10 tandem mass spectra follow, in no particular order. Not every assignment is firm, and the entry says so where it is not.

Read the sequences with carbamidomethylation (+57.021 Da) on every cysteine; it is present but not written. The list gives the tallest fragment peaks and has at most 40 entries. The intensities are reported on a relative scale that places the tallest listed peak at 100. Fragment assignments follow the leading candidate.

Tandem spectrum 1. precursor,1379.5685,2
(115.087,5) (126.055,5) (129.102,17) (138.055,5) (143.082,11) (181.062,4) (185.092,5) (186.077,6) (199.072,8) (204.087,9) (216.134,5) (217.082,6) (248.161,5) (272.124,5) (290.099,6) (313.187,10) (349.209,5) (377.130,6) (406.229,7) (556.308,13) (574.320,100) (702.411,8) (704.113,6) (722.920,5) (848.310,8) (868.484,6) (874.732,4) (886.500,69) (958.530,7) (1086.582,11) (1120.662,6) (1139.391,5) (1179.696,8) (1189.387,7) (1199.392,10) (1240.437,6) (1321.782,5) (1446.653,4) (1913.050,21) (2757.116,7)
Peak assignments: {"248.161": "y2", "349.209": "y3", "406.229": "y4", "574.320": "y6", "702.411": "y7", "886.500": "y9", "1086.582": "y11", "143.082": "b2", "272.124": "b3", "1139.391": "b12", "129.102": "y1-H2O", "556.308": "y6-H2O", "868.484": "y9-H2O", "115.087": "a2", "185.092": "internal-PS", "199.072": "internal-ES-H2O", "216.134": "internal-SK", "217.082": "internal-ES", "290.099": "internal-SSD", "313.187": "internal-PSK", "377.130": "internal-SSSD"}
Best candidate: AAESSSDSSDSDSSEDDEAPSKPAGTTK (probable)
Chemical formula: C106H168N30O56
Monoisotopic mass: 2757.1220 Da
Bond coverage: 10 of 27
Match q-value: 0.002
From protein: Nucleolar and coiled-body phosphoprotein 1 (NOLC1, Q14978)
Position in protein: 358-385
Taxon: Homo sapiens
Precursor neutral mass: 2757.122 Da

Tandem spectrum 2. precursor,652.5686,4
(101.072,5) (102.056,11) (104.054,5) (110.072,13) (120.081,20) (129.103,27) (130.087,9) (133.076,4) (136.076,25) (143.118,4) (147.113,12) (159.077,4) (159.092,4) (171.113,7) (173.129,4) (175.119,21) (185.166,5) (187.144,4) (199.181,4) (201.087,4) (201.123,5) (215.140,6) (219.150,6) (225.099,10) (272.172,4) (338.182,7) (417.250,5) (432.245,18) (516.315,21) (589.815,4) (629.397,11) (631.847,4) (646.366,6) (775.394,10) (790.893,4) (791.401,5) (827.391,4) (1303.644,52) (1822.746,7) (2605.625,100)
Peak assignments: {"147.113": "y1", "432.245": "y4", "790.893": "y14++", "225.099": "b2", "338.182": "b3", "827.391": "b8", "129.103": "y1-H2O", "130.087": "y1-NH3", "159.092": "y3-H2O++", "102.056": "E immonium", "110.072": "H immonium", "136.076": "Y immonium", "791.401": "y14++ isotope"}
Best candidate: SHLLSSSDAEGNYRDSLETLPSTK (probable)
Chemical formula: C109H175N31O43
Monoisotopic mass: 2606.2460 Da
Bond coverage: 6 of 23
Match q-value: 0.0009
From protein: Nucleosome-remodeling factor subunit BPTF (BPTF, Q12830)
Position in protein: 1611-1634
Taxon: Homo sapiens
Precursor neutral mass: 2606.245 Da

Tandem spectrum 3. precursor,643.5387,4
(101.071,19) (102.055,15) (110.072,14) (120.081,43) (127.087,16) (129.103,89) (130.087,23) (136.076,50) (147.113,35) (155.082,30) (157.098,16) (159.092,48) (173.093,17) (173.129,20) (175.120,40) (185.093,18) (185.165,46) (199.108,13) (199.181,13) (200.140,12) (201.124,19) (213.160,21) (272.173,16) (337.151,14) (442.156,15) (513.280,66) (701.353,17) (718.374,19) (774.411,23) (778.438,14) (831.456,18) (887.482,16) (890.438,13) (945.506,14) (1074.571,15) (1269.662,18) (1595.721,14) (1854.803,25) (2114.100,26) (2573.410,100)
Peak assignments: {"175.120": "y1", "513.280": "y5", "701.353": "y7", "1595.721": "y15", "1854.803": "y18", "173.093": "b2", "155.082": "b2-H2O", "110.072": "H immonium", "120.081": "F immonium"}
Best candidate: ATSPSSSVSGDFDDGHHSVSTPGPSR (possible)
Precursor neutral mass: 2570.126 Da

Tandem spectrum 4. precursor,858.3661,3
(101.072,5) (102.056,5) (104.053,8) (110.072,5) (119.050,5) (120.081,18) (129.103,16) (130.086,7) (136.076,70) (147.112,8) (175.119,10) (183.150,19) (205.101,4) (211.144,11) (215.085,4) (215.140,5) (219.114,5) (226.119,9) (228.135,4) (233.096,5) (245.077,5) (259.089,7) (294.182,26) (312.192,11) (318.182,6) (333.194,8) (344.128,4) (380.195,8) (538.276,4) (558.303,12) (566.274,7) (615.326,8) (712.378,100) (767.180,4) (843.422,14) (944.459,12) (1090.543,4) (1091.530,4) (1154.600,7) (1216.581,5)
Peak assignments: {"147.112": "y1", "333.194": "y2", "558.303": "y4", "615.326": "y5", "712.378": "y6", "843.422": "y7", "944.459": "y8", "1154.600": "y10", "233.096": "b2", "129.103": "y1-H2O", "130.086": "y1-NH3", "215.085": "b2-H2O", "344.128": "b3-H2O", "205.101": "a2", "183.150": "internal-PL-CO", "211.144": "internal-PL", "215.140": "internal-LT", "226.119": "internal-PQ", "245.077": "internal-DE", "294.182": "internal-PLT-H2O", "312.192": "internal-PLT", "380.195": "internal-PGPQ", "566.274": "internal-PGPQW", "101.072": "Q immonium", "102.056": "E immonium", "104.053": "M immonium", "120.081": "F immonium", "136.076": "Y immonium"}
Best candidate: MTEEFDEDSGDYPLTMPGPQWK (probable)
Chemical formula: C113H161N25O40S2
Monoisotopic mass: 2572.0774 Da
Bond coverage: 9 of 21
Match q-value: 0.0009
From protein: Cohesin subunit SA-1 (STAG1, Q8WVM7)
Position in protein: 151-172
Taxon: Homo sapiens
Precursor neutral mass: 2572.076 Da

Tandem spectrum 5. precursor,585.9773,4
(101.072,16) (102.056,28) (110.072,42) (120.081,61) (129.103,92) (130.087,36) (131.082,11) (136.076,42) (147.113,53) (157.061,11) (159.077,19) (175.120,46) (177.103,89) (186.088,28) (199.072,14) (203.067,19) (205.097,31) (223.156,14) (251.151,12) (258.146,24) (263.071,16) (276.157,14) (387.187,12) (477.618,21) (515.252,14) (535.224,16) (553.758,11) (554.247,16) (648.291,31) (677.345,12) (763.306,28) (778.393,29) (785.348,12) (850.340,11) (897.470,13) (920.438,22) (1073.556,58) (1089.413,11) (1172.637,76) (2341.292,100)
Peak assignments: {"147.113": "y1", "276.157": "y2", "648.291": "y5", "763.306": "y6", "850.340": "y7", "205.097": "b2", "129.103": "y1-H2O", "130.087": "y1-NH3", "258.146": "y2-H2O", "387.187": "y3-NH3", "515.252": "y4-H2O", "177.103": "a2", "101.072": "Q immonium", "102.056": "E immonium", "110.072": "H immonium", "120.081": "F immonium"}
Best candidate: GFEEEHKDSDDDSSDDEQEK (probable)
Chemical formula: C92H133N25O47
Monoisotopic mass: 2339.8786 Da
Bond coverage: 6 of 19
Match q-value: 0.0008
From protein: Splicing factor 3B subunit 2 (SF3B2, Q13435)
Position in protein: 423-442
Taxon: Homo sapiens
Precursor neutral mass: 2339.880 Da

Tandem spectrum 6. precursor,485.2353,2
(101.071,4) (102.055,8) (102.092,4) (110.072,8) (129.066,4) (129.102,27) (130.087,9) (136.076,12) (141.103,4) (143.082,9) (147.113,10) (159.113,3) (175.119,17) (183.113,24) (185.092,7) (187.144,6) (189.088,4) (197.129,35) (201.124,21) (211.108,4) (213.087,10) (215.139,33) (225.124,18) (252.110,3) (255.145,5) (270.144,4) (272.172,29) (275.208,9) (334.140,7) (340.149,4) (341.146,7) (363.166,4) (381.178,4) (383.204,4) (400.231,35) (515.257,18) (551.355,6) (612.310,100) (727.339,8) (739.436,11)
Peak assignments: {"175.119": "y1", "272.172": "y2", "400.231": "y3", "515.257": "y4", "612.310": "y5", "727.339": "y6", "255.145": "y2-NH3", "383.204": "y3-NH3", "225.124": "b2-H2O", "340.149": "b3-H2O", "102.055": "a1", "215.139": "a2", "185.092": "internal-DP-CO", "213.087": "internal-DP", "341.146": "internal-PDQ", "101.071": "Q immonium"}
Best candidate: ELDPDQPR (confident)
Chemical formula: C40H64N12O16
Monoisotopic mass: 968.4563 Da
Bond coverage: 6 of 7
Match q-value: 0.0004
From protein: Integrator complex subunit 6 (INTS6, Q9UL03)
Position in protein: 603-610
Taxon: Homo sapiens
Precursor neutral mass: 968.456 Da

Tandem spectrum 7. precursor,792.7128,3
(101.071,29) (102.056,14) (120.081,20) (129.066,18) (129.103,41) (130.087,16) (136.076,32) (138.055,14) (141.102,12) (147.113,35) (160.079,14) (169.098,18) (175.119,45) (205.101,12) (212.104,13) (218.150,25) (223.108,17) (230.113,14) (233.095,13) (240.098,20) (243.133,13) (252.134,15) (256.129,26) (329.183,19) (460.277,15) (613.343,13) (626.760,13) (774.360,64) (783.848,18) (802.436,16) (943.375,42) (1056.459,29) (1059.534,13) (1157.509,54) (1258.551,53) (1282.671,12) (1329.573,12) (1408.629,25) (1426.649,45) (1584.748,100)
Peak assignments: {"147.113": "y1", "218.150": "y2", "460.277": "y4", "802.436": "y7", "1059.534": "y9", "233.095": "b2", "129.103": "y1-H2O", "130.087": "y1-NH3", "329.183": "y3-H2O", "205.101": "a2", "101.071": "Q immonium", "102.056": "E immonium"}
Best candidate: MTLEEQEQTQVEQDQVLEAK (probable)
Chemical formula: C98H162N26O40S
Monoisotopic mass: 2375.1162 Da
Bond coverage: 6 of 19
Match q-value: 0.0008
From protein: Kinesin-like protein KIF20B (KIF20B, Q96Q89)
Position in protein: 1379-1398
Taxon: Homo sapiens
Precursor neutral mass: 2375.117 Da

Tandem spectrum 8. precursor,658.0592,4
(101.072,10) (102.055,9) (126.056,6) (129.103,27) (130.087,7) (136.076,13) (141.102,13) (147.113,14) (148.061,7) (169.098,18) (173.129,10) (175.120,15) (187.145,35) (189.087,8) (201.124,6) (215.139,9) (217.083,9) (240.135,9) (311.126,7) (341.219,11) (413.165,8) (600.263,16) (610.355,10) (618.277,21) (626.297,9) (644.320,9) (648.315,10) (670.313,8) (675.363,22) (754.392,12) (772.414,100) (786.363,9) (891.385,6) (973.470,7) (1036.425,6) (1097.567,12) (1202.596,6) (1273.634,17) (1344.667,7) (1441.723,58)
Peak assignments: {"147.113": "y1", "675.363": "y6", "772.414": "y7", "1202.596": "y12", "1273.634": "y13", "1344.667": "y14", "1441.723": "y15", "618.277": "b6", "786.363": "b8", "129.103": "y1-H2O", "130.087": "y1-NH3", "600.263": "b6-H2O", "141.102": "internal-PA-CO", "169.098": "internal-PA", "189.087": "internal-SE-CO", "217.083": "internal-SE", "240.135": "internal-PAA", "413.165": "internal-PAED", "101.072": "Q immonium", "102.055": "E immonium"}
Best candidate: KSEDGTPAEDGTPAATGGSQPPSMGRK (probable)
Chemical formula: C106H173N33O43S
Monoisotopic mass: 2628.2086 Da
Bond coverage: 9 of 26
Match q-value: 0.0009
From protein: Myb-binding protein 1A (MYBBP1A, Q9BQG0)
Position in protein: 1185-1211
Taxon: Homo sapiens
Precursor neutral mass: 2628.208 Da

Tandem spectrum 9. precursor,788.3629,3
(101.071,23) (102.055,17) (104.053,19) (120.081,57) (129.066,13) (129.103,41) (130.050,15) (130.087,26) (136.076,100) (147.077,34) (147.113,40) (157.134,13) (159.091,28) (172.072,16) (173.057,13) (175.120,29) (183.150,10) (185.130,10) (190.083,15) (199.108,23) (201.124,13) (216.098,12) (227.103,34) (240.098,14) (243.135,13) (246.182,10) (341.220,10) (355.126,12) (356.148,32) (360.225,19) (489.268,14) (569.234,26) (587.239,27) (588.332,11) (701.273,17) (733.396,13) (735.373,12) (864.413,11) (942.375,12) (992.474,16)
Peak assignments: {"147.113": "y1", "246.182": "y2", "360.225": "y3", "489.268": "y4", "588.332": "y5", "735.373": "y6", "864.413": "y7", "587.239": "b5", "942.375": "b8", "129.103": "y1-H2O", "130.087": "y1-NH3", "240.098": "b2-NH3", "355.126": "b3-NH3", "569.234": "b5-H2O", "101.071": "a1", "356.148": "internal-PEE", "102.055": "E immonium", "104.053": "M immonium"}
Best candidate: QQDSQPEEVMDVLEM[Oxidation]VENVK (probable)
Chemical formula: C97H159N25O39S2
Monoisotopic mass: 2362.0668 Da
Bond coverage: 9 of 19
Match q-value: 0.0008
From protein: Pinin (PNN, Q9H307)
Position in protein: 378-397
Taxon: Homo sapiens
Precursor neutral mass: 2362.067 Da

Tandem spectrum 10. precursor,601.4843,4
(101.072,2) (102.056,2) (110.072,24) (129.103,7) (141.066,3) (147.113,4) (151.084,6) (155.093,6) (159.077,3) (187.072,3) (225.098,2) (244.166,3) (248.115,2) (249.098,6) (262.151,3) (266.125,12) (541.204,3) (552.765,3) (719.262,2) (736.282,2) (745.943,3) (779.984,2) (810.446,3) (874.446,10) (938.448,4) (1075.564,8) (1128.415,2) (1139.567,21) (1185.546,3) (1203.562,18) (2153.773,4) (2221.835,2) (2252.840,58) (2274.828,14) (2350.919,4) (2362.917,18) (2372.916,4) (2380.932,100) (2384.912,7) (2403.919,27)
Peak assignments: {"147.113": "y1", "129.103": "y1-H2O", "736.282": "b11-H2O++", "101.072": "Q immonium", "102.056": "E immonium", "110.072": "H immonium"}
Best candidate: HHQCHCNARCQEFGNCCK (unlikely); else HQHCHCNARCQEFGNCCK (unlikely)
The peaks leave doubt about the order of one residue pair.
Precursor neutral mass: 2401.908 Da

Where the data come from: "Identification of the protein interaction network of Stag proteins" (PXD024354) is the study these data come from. Sampled organism(s): Homo sapiens. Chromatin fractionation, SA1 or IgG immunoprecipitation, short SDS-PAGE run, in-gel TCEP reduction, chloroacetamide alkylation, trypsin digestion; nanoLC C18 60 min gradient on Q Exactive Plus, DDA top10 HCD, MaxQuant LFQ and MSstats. Cleaved with trypsin. Multiply charged fragments may be listed at their singly charged m/z, since the data were charge-deconvoluted.